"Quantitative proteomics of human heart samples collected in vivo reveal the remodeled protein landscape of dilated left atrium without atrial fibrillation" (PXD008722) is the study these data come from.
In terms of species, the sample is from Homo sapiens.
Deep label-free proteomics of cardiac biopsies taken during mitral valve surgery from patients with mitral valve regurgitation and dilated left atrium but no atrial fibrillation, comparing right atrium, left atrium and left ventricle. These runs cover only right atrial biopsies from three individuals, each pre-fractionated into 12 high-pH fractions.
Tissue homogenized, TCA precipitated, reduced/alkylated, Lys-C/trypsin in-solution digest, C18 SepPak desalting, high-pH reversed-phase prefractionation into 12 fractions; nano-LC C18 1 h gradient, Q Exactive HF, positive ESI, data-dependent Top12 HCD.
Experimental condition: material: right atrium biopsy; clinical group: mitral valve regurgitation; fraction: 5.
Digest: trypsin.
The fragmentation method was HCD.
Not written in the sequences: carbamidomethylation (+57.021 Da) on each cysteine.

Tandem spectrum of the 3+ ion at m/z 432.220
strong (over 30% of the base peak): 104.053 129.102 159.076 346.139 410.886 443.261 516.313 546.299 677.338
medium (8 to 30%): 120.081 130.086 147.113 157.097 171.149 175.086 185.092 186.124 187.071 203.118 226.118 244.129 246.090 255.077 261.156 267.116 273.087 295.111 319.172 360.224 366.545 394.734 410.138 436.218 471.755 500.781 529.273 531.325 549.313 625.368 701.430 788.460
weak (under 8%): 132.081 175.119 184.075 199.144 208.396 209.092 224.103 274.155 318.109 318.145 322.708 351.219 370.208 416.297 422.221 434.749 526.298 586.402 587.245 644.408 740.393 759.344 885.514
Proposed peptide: M[+15.9949]FDPSGKGVVNK
Match probability: 99%
Modified residues: oxidation on M1
Molecular formula: C56H91N15O18S
Calculated mass: 1293.6387 Da
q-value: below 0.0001
Source protein: Myosin regulatory light chain 2, atrial isoform (MYL7, Q01449)
Protein positions: 113-124
Species: Homo sapiens
Fragment annotation:
  147.113 y(1)
  261.156 y(2)
  360.224 y(3)
  516.313 y(5)
  644.408 y(6)
  322.708 y(6)^2
  701.430 y(7)
  351.219 y(7)^2
  788.460 y(8)
  394.734 y(8)^2
  885.514 y(9)
  443.261 y(9)^2
  295.111 b(2)
  410.138 b(3)
  129.102 y(1)-H2O
  130.086 y(1)-NH3
  244.129 y(2)-NH3
  434.749 y(9)-NH3^2
  346.139 b(3)-CH4SO
  587.245 b(6)-CH4SO
  267.116 a(2)
  410.886 prec-CH4SO^3
  370.208 int(PSGK)
  526.298 int(PSGKGV)
  104.053 immonium M
  120.081 immonium F